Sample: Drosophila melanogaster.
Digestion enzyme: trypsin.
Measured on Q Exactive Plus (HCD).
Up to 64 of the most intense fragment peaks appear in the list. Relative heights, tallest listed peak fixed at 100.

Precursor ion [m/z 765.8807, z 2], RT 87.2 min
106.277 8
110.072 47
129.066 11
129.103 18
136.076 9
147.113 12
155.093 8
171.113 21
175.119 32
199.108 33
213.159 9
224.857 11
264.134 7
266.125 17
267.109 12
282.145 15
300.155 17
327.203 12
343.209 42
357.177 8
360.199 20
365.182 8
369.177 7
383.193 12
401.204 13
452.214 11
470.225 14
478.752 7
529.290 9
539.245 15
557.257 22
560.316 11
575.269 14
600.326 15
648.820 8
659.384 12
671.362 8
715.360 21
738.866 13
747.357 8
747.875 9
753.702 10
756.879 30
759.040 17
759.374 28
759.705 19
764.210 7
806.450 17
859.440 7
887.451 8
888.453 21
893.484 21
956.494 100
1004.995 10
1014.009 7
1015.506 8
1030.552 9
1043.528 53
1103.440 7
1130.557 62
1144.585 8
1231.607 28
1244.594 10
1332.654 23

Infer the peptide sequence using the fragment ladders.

Precursor m/z 765.8807, charge 2+, neutral mass 1529.747 Da.

The y ladder begins at 19.018 (water plus a proton) and is read from the C-terminus:
y1 175.119: +156.101 = R
y3 343.209: +168.090 = perhaps A + P (order unknown)
y4 529.290: +186.081 = W
y5 600.326: +71.036 = A
y6 671.362: +71.036 = A
y8 859.440: +188.078 = perhaps G + M, or S + T (order unknown)
y9 956.494: +97.054 = P
y10 1043.528: +87.034 = S
y11 1130.557: +87.029 = S
y12 1231.607: +101.050 = T
y13 1332.654: +101.047 = T
From the final y ion to the full peptide (MH+): 198.10 = perhaps P + T (order unknown)

From a start of one proton (1.007), the b ions read from the N-terminal end:
b2 199.108: +198.101 = perhaps P + T (order unknown)
b3 300.155: +101.047 = T
b4 401.204: +101.049 = T
b6 575.269: +174.065 = perhaps S + S

Sequence with mass gaps: <gap 198.101>TTSSP<gap 188.078>AAW<gap 168.090>R.

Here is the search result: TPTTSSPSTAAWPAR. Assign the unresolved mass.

TP weighs 198.100, for the gap of 198.101.
ST weighs 188.080, for the gap of 188.078.
PA weighs 168.090, for the gap of 168.090.
Total: 1529.747 Da calculated, 1529.747 Da from the precursor.

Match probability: 0.99
Peak identities:
a2	171.11
y1	175.12
b2	199.11
b3-H2O	282.15
b3	300.16
y3	343.21
internal PSTA	357.18
b4-H2O	383.19
b4	401.20
b5-H2O	470.23
y9(2+)	478.75
y4	529.29
b6-H2O	557.26
b6	575.27
y5	600.33
y6	671.36
y14(2+)	715.36
precursor-H2O(2+)	756.88
y8	859.44
y9	956.49
y10	1043.53
y11	1130.56
y12	1231.61
y13	1332.65